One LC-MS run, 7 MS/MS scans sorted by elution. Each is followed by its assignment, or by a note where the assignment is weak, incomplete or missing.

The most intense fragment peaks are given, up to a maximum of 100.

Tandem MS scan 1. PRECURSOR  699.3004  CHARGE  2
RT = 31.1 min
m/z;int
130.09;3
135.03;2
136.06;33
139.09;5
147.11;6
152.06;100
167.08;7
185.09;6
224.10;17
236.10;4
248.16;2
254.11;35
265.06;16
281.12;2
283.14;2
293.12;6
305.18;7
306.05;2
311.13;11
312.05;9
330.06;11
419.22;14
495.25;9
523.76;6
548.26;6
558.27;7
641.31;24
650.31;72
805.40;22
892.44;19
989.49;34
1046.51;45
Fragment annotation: y1 +K = 147.11 | y2 +T = 248.16 | y3 +G = 305.18 | y4 +N = 419.22 | y5 +E = 548.26 | y8 +GSL = 805.40 | y9 +S = 892.44 | y10 +P = 989.49 | y10²⁺ = 495.25 | y11 +G = 1046.51 | y11²⁺ = 523.76 | b2 +S(+79.97)P = 265.06 | y1-NH3 = 130.09 | y12-H2O²⁺ = 558.27 | b2-H3PO4 = 167.08 | b3-H3PO4 = 254.11 | b4-H3PO4 = 311.13 | precursor-H3PO4²⁺ = 650.31 | int. PS = 185.09
ID: S(+79.97)PSGPSGSLENGTK 0.75 or SPS(+79.97)GPSGSLENGTK 0.25
Positional isomers that this scan does not fully resolve.

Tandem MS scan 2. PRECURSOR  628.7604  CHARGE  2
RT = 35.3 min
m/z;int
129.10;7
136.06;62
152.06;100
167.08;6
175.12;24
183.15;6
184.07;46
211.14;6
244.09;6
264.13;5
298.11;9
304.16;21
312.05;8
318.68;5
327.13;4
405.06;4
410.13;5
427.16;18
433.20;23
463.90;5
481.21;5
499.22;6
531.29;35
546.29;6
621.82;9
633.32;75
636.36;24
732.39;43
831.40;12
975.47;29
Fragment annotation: y1 +R = 175.12 | y2 +E = 304.16 | y3 +E = 433.20 | y4 +I = 546.29 | y5 +S = 633.32 | y6 +V = 732.39 | y8 +NE = 975.47 | b3-H3PO4 = 184.07 | b4-H3PO4 = 298.11 | b5-H3PO4 = 427.16 | int. NE = 244.09
ID: S(+79.97)GGNEVSIEER 0.99

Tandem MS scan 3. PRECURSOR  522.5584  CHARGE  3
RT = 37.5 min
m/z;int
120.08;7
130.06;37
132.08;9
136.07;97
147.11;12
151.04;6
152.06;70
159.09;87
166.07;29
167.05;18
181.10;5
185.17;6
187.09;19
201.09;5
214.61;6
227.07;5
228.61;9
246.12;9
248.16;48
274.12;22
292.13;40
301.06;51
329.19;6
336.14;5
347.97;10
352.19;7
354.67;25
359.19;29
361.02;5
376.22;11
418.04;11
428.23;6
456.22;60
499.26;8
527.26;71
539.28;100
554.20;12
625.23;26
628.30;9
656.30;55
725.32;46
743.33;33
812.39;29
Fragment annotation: y1 +K = 147.11 | y2 +T = 248.16 | y3 +Q = 376.22 | y4 +Y = 539.28 | y6 +SW = 812.39 | b4 = 554.20 | b5 +A = 625.23 | y3-NH3 = 359.19 | y5-NH3²⁺ = 354.67 | b4-H3PO4 = 456.22 | b4-H3PO4²⁺ = 228.61 | b5-H3PO4 = 527.26 | b6-H3PO4 = 656.30 | b7-H3PO4 = 743.33 | int. EA = 201.09 | int. SW-CO = 246.12 | int. SW = 274.12 | int. YQ = 292.13 | Imm-W = 159.09
ID: S(+79.97)RTEAESWYQTK 0.75 or SRT(+79.97)EAESWYQTK 0.25
Positional isomers that this scan does not fully resolve.

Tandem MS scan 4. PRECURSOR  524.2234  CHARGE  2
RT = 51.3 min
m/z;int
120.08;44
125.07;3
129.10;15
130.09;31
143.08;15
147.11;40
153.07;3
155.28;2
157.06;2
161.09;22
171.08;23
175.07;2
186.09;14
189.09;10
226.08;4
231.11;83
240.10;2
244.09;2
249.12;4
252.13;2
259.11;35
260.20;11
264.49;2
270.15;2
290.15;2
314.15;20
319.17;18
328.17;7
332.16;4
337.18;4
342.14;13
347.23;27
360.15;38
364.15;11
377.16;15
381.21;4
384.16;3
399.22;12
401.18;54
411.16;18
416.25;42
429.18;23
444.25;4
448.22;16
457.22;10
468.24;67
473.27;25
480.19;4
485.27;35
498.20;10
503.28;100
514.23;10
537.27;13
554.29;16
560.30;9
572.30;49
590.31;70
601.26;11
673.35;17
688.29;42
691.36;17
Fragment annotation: y1 +K = 147.11 | y2 +I = 260.20 | y3 +S = 347.23 | y4 +S(+79.97) = 514.23 | y5 +S = 601.26 | y6 +S = 688.29 | b2 +(-17.03)-QF = 259.11 | b3 +T = 360.15 | y1-H2O = 129.10 | y1-NH3 = 130.09 | y4-H3PO4 = 416.25 | y5-H3PO4 = 503.28 | y6-H3PO4 = 590.31 | y7-H3PO4 = 691.36 | b3-H2O = 342.14 | b4-H2O = 429.18 | a2 = 231.11 | a3 = 332.16 | int. SS-H2O = 157.06 | int. TS-CO = 161.09 | int. TS-H2O = 171.08 | int. SS = 175.07 | int. TS = 189.09 | int. FT = 249.12 | Imm-F = 120.08
ID: (-17.03)-QFTSSS(+79.97)SIK 0.95

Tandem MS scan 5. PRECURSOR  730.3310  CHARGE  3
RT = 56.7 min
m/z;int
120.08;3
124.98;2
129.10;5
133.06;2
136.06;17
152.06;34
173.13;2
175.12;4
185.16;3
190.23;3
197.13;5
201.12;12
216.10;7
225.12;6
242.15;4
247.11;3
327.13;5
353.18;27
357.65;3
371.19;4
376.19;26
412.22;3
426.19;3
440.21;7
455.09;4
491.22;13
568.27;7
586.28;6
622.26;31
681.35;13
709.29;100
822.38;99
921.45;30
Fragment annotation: y1 +R = 175.12 | y3 +NS = 376.19 | y4 +D = 491.22 | y5 +M = 622.26 | y6 +S = 709.29 | y7 +L = 822.38 | y8 +V = 921.45 | b3 +ELQ = 371.19 | b5 +SQ = 586.28 | b2-H2O = 225.12 | b3-H2O = 353.18 | b4-H2O = 440.21 | b5-H2O = 568.27 | b6-H2O = 681.35 | int. IS-CO = 173.13 | int. IS = 201.12 | int. QS = 216.10 | int. LQ = 242.15
ID: ELQSQISDTS(+79.97)VVLSMDNSR 0.40 or ELQSQISDT(+79.97)SVVLSMDNSR 0.35 or ELQSQIS(+79.97)DTSVVLSMDNSR 0.25
Positional isomers that this scan does not fully resolve.

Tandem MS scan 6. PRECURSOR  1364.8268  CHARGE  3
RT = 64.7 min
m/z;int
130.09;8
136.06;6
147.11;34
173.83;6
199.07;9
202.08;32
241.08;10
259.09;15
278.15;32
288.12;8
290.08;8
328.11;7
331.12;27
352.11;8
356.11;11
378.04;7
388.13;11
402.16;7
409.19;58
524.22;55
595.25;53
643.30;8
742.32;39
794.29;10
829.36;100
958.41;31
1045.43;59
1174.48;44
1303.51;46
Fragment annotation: y1 +K = 147.11 | y2 +M = 278.15 | y3 +M = 409.19 | y4 +D = 524.22 | y5 +A = 595.25 | y6 +F = 742.32 | y7 +S = 829.36 | y8 +E = 958.41 | y9 +S = 1045.43 | y10 +E = 1174.48 | y11 +E = 1303.51 | b2 +NS = 202.08 | b3 +E = 331.12 | b4 +A = 402.16 | b6 +QL = 643.30 | y1-NH3 = 130.09 | int. EE-H2O = 241.08 | int. EE = 259.09 | int. SEA = 288.12 | int. EC(+57.02) = 290.08 | int. EEE = 388.13
ID: NSEAQLEDEEEEEEDGLS(+79.97)EEC(+57.02)EEEESESFADMMK 0.90

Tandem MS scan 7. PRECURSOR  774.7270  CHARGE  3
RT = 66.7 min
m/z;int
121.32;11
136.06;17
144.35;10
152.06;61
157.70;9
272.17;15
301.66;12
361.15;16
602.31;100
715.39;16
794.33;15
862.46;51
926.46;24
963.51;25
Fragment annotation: y5 = 602.31 | y5²⁺ = 301.66 | y6 +L = 715.39 | y7 +F = 862.46 | y8 +T = 963.51
ID: IERS(+79.97)PLLDQVQTFLPQMAR 0.60 or something unlisted 0.40

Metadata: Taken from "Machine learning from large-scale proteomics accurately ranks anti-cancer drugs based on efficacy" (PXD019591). Sample organism: Homo sapiens. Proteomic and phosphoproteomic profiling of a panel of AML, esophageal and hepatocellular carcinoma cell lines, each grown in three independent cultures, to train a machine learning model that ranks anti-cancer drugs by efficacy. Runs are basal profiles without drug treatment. Conditions of this sample: material: cancer cell line. Protease used: trypsin. Run on Q Exactive Plus.